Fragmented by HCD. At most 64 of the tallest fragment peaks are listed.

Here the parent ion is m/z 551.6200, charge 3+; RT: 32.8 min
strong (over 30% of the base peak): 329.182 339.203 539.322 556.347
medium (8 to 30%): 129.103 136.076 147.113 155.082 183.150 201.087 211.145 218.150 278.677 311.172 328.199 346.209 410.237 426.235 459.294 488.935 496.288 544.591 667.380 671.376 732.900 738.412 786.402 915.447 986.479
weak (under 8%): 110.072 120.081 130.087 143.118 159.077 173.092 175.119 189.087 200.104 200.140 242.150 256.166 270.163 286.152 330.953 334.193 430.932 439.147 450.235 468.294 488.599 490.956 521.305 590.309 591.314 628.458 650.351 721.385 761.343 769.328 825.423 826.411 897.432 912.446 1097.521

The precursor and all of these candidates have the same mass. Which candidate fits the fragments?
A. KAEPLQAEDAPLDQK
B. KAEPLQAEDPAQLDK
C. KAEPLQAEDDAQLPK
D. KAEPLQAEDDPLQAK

(D)

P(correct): 99%
Labelled peaks: 129.103 = y1-H2O, 130.087 = y1-NH3, 147.113 = y1, 173.092 = int. AE-CO, 183.150 = int. PL-CO, 200.104 = int. QA, 200.140 = b2, 201.087 = int. AE, 211.145 = int. PL, 218.150 = y2, 242.150 = int. LQ, 270.163 = b5^2, 278.677 = y5^2, 311.172 = b3-H2O, 328.199 = y3-H2O, 329.182 = b3, 334.193 = b6^2, 339.203 = int. PLQ, 346.209 = y3, 426.235 = b4, 459.294 = y4, 521.305 = b5-H2O, 539.322 = b5, 556.347 = y5, 650.351 = b6-NH3, 667.380 = b6, 671.376 = y6, 721.385 = b7-NH3, 738.412 = b7, 786.402 = y7, 897.432 = y8-H2O, 915.447 = y8, 986.479 = y9, 1097.521 = b10